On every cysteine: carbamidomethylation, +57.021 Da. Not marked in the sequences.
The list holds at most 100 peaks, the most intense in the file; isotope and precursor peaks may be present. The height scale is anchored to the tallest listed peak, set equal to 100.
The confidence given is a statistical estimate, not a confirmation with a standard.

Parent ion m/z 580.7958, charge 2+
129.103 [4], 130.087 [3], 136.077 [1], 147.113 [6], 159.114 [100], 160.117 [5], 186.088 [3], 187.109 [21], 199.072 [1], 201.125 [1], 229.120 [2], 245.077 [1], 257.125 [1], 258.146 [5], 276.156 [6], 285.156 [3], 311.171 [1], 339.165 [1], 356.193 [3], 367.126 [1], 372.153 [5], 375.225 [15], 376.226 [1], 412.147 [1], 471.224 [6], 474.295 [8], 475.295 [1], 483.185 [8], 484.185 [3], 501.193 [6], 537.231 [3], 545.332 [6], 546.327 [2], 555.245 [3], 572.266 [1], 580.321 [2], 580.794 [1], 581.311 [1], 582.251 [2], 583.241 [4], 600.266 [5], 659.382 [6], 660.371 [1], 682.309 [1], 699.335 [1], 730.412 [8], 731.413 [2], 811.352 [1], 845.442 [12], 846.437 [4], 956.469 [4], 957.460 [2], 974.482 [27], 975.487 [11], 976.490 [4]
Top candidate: SVEDANAVVEK 99%
Modified residues: none; Elemental formula: C48H81N13O20; Error: +4.3 ppm; Matched intensity: 82%; Backbone bonds with an ion: 9 of 10; Measured neutral mass: 1159.577 Da; Residues the ladder does not order: S1-V2
Assigned peaks:
a(2): 159.11
y(9): 974.48
b(2): 187.11
y(3): 375.23
y(8): 845.44
y(9)+i: 975.49
y(4): 474.30
y(7): 730.41
y(1): 147.11
y(6): 659.38
y(5): 545.33
y(2): 276.16
y(2)-H2O: 258.15
internal DANA: 372.15
a(2)+i: 160.12
y(9)-H2O: 956.47
y(1)-H2O: 129.10
y(9)+2i: 976.49
internal NAV: 285.16
internal AN: 186.09
y(1)-NH3: 130.09
internal ANAV: 356.19
y(7)+i: 731.41
internal VE: 229.12
y(9)-NH3: 957.46
y(3)+i: 376.23
internal VE-CO: 201.13
internal ED: 245.08
internal ANA: 257.13
precursor^2: 580.79
y(4)+i: 475.30

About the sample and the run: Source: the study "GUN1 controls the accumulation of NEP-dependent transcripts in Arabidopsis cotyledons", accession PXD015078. The sample originates from Arabidopsis thaliana. The sample: strain: Col-0; genotype: wild type; material: seedlings (cotyledons); treatment: none (no lincomycin); time: 6 days after sowing; extract: soluble protein fraction. The peptides result from digestion with trypsin. The data come from Q Exactive.